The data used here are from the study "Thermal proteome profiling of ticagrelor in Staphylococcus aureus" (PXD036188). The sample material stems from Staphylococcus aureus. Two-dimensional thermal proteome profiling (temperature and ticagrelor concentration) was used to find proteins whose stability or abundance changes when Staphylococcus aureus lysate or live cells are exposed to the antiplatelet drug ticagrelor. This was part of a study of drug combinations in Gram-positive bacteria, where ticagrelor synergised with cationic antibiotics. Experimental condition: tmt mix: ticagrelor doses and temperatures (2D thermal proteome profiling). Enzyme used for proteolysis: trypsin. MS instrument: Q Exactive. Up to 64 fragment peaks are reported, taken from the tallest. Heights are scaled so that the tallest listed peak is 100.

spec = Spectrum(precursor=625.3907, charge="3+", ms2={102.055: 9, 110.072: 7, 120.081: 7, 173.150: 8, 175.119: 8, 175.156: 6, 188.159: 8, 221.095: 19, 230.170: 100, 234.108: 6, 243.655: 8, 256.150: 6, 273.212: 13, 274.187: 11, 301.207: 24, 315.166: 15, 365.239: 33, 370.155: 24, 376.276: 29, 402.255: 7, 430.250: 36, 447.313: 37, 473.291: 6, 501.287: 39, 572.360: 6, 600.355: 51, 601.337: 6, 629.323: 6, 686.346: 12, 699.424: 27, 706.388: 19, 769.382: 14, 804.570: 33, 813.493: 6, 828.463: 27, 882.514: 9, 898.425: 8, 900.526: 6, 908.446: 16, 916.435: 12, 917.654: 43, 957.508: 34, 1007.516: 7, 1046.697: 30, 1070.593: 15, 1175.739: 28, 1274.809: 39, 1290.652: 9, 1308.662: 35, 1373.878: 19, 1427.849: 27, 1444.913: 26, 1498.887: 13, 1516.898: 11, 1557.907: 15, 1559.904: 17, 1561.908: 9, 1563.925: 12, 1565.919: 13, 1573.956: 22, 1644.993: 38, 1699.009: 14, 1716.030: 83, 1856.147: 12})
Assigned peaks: 102.055 immonium E, 230.170 cleaved tag, 273.212 a1, 301.207 b1, 376.276 y1, 402.255 a2, 430.250 b2, 447.313 y2, 473.291 a3, 501.287 b3, 572.360 a4, 600.355 b4, 699.424 b5, 804.570 y3, 828.463 b6, 917.654 y4, 957.508 b7, 1046.697 y5, 1070.593 b8, 1175.739 y6, 1274.809 y7, 1373.878 y8, 1427.849 b9, 1444.913 y9, 1498.887 b10, 1573.956 y10
Best match: (tmt)-AEAVVEEIK(tmt)AK(tmt)
Posterior probability: 99%
Formula: C76[13C]12H151N16[15N]3O24 | Mass error: +0.5 ppm | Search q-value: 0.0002 | Protein match: 3-oxoacyl-[acyl-carrier-protein] reductase FabG (fabG, P0A0H9) | Protein's organism: Staphylococcus aureus | Residues the ladder does not order: none